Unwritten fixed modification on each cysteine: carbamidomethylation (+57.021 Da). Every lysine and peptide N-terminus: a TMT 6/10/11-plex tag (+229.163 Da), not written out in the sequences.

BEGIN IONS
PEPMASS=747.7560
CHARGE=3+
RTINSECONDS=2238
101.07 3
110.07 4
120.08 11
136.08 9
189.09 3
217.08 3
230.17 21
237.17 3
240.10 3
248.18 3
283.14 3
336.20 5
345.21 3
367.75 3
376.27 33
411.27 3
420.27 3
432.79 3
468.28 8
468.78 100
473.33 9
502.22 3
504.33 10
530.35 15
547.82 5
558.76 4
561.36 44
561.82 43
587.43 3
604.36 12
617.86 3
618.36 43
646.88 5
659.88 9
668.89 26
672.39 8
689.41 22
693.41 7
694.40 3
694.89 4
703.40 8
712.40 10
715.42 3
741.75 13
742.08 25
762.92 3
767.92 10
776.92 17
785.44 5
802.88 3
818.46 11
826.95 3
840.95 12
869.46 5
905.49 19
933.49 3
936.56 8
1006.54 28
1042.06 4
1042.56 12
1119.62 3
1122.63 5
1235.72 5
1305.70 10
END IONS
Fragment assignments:
m/z 376.27: y1 +K
m/z 504.33: y2 +Q
m/z 561.36: y3 +G
m/z 689.41: y4 +Q
m/z 345.21: y4++
m/z 818.46: y5 +E
m/z 905.49: y6 +S
m/z 1006.54: y7 +T
m/z 1119.62: y8 +I
m/z 1305.70: y9 +W
m/z 587.43: b1 +K
m/z 367.75: b2++ +F
m/z 411.27: b3++ +S
m/z 936.56: b4 +D
m/z 468.78: b4++
m/z 1122.63: b5 +W
m/z 561.82: b5++
m/z 1235.72: b6 +I
m/z 618.36: b6++
m/z 668.89: b7++ +T
m/z 712.40: b8++ +S
m/z 776.92: b9++ +E
m/z 840.95: b10++ +Q
m/z 869.46: b11++ +G
m/z 933.49: b12++ +Q
m/z 672.39: y4-NH3
m/z 659.88: b7-H2O++
m/z 703.40: b8-H2O++
m/z 767.92: b9-H2O++
m/z 741.75: precursor-H2O+++
m/z 742.08: precursor-NH3+++
m/z 189.09: internal TS
m/z 217.08: internal SE
m/z 101.07: imm(Q)
m/z 120.08: imm(F)
m/z 230.17: intact tag
Possible sequences:
1. KFSDWITSEQGQK (prob. 0.99)
Mods: only the fixed ones
Mass error: +2.3 ppm
Intensity explained: 80%
Backbone bonds with an ion: 12 of 12
Protein's organism: Oceanidesulfovibrio marinus
Measured neutral mass: 2240.246 Da

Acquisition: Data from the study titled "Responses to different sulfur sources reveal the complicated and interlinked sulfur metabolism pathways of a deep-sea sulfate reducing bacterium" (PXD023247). Biological source: Oceanidesulfovibrio marinus. Sample details: run type: fraction series; strain: CS1; material: cells. For digestion, trypsin was used. Instrument: Q Exactive Plus, HCD.